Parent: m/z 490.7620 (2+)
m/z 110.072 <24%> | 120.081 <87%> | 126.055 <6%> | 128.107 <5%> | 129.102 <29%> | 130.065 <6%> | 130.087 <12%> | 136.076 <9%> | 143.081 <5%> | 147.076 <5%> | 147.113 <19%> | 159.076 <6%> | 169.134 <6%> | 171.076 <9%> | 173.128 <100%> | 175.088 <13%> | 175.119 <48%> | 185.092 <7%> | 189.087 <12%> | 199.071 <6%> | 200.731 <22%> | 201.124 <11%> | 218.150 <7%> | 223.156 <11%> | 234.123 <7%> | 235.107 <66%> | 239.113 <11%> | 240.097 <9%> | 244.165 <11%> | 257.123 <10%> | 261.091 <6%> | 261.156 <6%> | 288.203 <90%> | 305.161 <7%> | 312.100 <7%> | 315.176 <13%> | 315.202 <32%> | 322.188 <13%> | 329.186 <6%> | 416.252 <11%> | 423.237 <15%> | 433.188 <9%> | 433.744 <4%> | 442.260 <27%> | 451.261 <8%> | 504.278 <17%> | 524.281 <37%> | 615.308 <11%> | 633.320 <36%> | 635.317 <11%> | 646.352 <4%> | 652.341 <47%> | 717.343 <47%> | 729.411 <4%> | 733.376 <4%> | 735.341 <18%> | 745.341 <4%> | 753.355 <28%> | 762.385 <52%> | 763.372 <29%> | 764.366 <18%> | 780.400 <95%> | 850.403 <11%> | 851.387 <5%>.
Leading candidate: SIQQTTFR 99%
Modified residues: none | Formula: C42H69N13O14 | Theoretical neutral mass: 979.5087 Da | Mass error: +0.8 ppm | Intensity explained: 43% | Bonds covered: 6 of 7 | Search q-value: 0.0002 | Source protein: non-specific serine/threonine protein kinase (LOC409821, A0A7M7KXL5) | Position in protein: 5052-5059 | Species: Apis mellifera | Residues the ladder does not order: S1-I2
Ion assignments:
- F immonium, 120.081
- a2, 173.128
- y1, 175.119
- b2, 201.124
- internal-QQ, 257.123
- y2-NH3, 305.161
- y2, 322.188
- b3, 329.186
- y3, 423.237
- y4, 524.281
- y5-NH3, 635.317
- y5, 652.341
- y6-H2O, 762.385
- y6-NH3, 763.372
- y6, 780.400

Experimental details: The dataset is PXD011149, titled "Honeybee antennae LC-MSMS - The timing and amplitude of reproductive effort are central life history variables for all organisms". Taxon: Apis mellifera. The study asks why honey bees selected for royal jelly production raise far more queens, focusing on sensory differences in nurse bees. Antennal proteomes of nurse bees from unselected Italian bees and royal jelly bees (3 colonies each) were compared by label-free quantification. Enzyme used for proteolysis: trypsin. Acquisition was done on Q Exactive.